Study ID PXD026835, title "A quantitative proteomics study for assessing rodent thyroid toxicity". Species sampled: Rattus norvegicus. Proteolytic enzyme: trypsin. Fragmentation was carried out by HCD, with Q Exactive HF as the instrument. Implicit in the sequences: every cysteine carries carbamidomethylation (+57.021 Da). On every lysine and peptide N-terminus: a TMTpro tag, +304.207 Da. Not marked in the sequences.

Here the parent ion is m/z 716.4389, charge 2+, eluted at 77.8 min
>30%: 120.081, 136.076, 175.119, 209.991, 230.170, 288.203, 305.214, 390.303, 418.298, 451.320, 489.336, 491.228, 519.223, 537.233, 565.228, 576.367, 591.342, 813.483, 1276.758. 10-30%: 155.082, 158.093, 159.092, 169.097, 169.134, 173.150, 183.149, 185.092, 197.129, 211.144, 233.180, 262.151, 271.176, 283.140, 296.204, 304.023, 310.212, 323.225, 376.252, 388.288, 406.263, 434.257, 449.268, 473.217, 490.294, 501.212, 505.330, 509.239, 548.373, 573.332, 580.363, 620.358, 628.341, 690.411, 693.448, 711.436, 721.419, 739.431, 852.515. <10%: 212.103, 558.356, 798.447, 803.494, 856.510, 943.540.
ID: LASYLEK
ID confidence: favoured, 70%
Could also be: LASYIEK, outside chance, 30%
Mass alone cannot separate the I and L versions.
Ions assigned, taking the likeliest candidate: 136.076 -> imm. Y, 305.214 -> intact tag, 390.303 -> a1, 418.298 -> b1, 451.320 -> y1, 489.336 -> b2, 548.373 -> a3, 558.356 -> b3-H2O, 576.367 -> b3, 580.363 -> y2, 693.448 -> y3, 711.436 -> a4, 721.419 -> b4-H2O, 739.431 -> b4, 852.515 -> b5, 856.510 -> y4, 943.540 -> y5